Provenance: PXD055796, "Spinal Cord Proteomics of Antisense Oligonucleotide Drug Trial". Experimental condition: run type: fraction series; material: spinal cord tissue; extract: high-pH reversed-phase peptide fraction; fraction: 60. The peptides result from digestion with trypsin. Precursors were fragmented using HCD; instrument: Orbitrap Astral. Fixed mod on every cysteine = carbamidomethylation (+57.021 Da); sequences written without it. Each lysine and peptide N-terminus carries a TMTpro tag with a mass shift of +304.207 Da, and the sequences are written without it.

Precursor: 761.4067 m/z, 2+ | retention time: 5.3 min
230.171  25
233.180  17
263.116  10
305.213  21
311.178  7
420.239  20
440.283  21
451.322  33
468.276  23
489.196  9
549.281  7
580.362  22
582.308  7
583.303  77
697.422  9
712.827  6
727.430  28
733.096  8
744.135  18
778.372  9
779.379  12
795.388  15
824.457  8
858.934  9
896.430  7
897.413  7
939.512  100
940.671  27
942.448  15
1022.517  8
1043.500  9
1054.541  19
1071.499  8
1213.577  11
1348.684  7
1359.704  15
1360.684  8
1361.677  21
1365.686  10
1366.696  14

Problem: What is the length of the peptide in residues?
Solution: 7 residues.

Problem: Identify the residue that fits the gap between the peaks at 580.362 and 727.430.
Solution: The difference is 147.068, which corresponds to phenylalanine (F), residue mass 147.068.

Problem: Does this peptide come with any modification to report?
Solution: No modification to report.

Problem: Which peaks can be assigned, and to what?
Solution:
451.322 y1 +K
580.362 y2 +E
727.430 y3 +F
939.512 y5 +PD
1054.541 y6 +D
468.276 b1 +Y
583.303 b2 +D
795.388 b4 +PD
942.448 b5 +F
1071.499 b6 +E
824.457 y4-H2O
440.283 a1
1043.500 a6
489.196 int PDFE
305.213 cleaved tag

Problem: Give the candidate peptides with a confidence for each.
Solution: YDPDFEK
ID confidence: good, 95%
Runners-up: none close